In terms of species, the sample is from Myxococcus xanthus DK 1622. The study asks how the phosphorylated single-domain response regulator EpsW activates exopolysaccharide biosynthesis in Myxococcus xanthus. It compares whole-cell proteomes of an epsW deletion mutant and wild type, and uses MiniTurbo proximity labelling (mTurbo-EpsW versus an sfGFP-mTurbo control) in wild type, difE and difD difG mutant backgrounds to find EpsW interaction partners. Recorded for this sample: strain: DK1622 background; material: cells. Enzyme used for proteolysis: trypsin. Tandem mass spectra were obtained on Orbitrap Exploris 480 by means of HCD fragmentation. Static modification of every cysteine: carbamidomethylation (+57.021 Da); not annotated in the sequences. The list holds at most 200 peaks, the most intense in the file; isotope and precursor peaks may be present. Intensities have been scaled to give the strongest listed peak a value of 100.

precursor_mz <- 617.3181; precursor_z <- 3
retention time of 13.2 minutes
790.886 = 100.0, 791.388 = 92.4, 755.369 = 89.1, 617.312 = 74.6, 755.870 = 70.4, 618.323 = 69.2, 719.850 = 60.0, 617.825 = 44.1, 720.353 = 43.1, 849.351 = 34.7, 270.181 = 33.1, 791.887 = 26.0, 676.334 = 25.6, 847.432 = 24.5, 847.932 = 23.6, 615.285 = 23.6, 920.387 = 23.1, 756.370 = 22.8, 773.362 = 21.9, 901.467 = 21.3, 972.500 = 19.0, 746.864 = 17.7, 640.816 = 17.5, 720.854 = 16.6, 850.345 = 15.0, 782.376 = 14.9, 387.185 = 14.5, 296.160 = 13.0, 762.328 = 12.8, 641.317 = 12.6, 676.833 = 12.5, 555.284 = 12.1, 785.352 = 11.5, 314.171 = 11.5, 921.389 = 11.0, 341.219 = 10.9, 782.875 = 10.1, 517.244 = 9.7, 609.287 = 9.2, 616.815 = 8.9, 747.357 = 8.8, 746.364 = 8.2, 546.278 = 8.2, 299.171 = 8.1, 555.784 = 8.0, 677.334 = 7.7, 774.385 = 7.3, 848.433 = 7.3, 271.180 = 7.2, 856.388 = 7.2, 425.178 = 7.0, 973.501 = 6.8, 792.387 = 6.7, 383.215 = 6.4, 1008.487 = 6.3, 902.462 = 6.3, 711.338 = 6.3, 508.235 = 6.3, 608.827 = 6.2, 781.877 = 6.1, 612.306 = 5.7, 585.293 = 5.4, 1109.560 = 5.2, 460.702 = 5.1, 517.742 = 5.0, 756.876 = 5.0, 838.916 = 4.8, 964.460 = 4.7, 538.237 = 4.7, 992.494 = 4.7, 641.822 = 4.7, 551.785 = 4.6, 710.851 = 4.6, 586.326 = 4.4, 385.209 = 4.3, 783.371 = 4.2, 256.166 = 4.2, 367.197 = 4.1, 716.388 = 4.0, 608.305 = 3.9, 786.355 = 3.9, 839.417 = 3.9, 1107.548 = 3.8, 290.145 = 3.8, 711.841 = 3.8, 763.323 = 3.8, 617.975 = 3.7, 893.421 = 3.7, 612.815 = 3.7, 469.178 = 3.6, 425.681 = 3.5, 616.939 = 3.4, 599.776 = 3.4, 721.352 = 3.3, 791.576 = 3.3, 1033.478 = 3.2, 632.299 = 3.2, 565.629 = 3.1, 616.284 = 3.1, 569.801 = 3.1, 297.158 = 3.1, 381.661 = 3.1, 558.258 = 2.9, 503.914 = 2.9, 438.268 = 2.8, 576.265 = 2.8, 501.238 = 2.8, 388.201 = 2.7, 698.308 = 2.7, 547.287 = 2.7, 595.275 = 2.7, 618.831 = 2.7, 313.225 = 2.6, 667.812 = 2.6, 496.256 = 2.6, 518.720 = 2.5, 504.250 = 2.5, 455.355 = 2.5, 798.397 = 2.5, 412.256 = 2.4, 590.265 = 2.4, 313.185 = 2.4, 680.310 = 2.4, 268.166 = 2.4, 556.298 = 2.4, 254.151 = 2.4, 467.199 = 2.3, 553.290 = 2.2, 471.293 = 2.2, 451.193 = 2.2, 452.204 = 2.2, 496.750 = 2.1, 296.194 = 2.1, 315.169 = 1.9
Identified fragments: 256.166 internal IAA, 270.181 b3, 313.225 a4, 341.219 b4, 383.215 y3, 412.256 b5, 546.278 y4, 555.284 y10²⁺, 555.784 y10²⁺ 13C, 612.306 y11²⁺, 632.299 y12-NH3²⁺, 640.816 y12²⁺, 641.317 y12²⁺ 13C, 641.822 y12²⁺ 13C2, 676.334 y13²⁺, 676.833 y13²⁺ 13C, 677.334 y13²⁺ 13C2, 710.851 y14-H2O²⁺, 711.338 y14-NH3²⁺, 711.841 y14-NH3²⁺ 13C, 716.388 y6, 719.850 y14²⁺, 720.353 y14²⁺ 13C, 720.854 y14²⁺ 13C2, 721.352 y14²⁺ 13C3, 746.364 y15-H2O²⁺, 755.369 y15²⁺, 755.870 y15²⁺ 13C, 756.370 y15²⁺ 13C2, 756.876 y15²⁺ 13C3, 781.877 y16-H2O²⁺, 782.376 y16-NH3²⁺, 782.875 y16-NH3²⁺ 13C, 783.371 y16-NH3²⁺ 13C2, 790.886 y16²⁺, 791.388 y16²⁺ 13C, 791.887 y16²⁺ 13C2, 792.387 y16²⁺ 13C3, 838.916 y17-NH3²⁺, 839.417 y17-NH3²⁺ 13C, 847.432 y17²⁺, 847.932 y17²⁺ 13C, 848.433 y17²⁺ 13C2, 901.467 y8, 972.500 y9, 973.501 y9 13C, 1109.560 y10
Call: GVIAASAGNHAQGVAYHAR
ID confidence: 0.99
Formula: C79H124N28O24 | Calculated mass: 1848.9343 Da | Share of listed intensity explained: 57% | From protein: Threonine dehydratase (ilvA, Q1D012) | Location: 71-89 | Species: Myxococcus xanthus | Precursor neutral mass: 1848.932 Da
Likely co-fragmented peptide: EALASM(+15.99)GGNPDR (2+, m/z 617.28): 290.145 y2, 314.171 b3, 385.209 b4, 501.238 y4, 615.285 y6, 849.351 y8, 920.387 y9, 1033.478 y10